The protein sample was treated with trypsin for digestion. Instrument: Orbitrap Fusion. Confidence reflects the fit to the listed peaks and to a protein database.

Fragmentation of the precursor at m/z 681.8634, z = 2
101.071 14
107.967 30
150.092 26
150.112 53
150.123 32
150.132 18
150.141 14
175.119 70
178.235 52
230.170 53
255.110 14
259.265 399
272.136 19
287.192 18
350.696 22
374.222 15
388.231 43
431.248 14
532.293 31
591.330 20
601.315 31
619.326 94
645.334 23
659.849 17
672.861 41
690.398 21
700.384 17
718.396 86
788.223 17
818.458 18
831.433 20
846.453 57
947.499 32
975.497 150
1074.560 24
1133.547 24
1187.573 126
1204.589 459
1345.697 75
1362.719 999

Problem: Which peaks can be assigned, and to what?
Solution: 175.119 (y(1)); 388.231 (y(3)); 645.334 (y(5)); 831.433 (y(7)); 287.192 (b(1)); 374.222 (b(2)); 431.248 (b(3)); 532.293 (b(4)); 619.326 (b(5)); 718.396 (b(6)); 846.453 (b(7)); 975.497 (b(8)); 1074.560 (b(9)); 272.136 (y(2)-NH3); 601.315 (b(5)-H2O); 700.384 (b(6)-H2O); 591.330 (a(5)); 690.398 (a(6)); 818.458 (a(7)); 947.499 (a(8)); 672.861 (prec-H2O++); 1362.719 (prec); 101.071 (immonium Q); 230.170 (tag ion)

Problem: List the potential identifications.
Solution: (tmt)-GSGTSVQEVNR, 0.99

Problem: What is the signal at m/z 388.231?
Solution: The peak at m/z 388.231 is the ion y(3), which here means the last 3 residues (VNR), charge 1+.

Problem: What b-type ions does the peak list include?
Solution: b1, b2, b3, b4, b5, b6, b7, b8 and b9.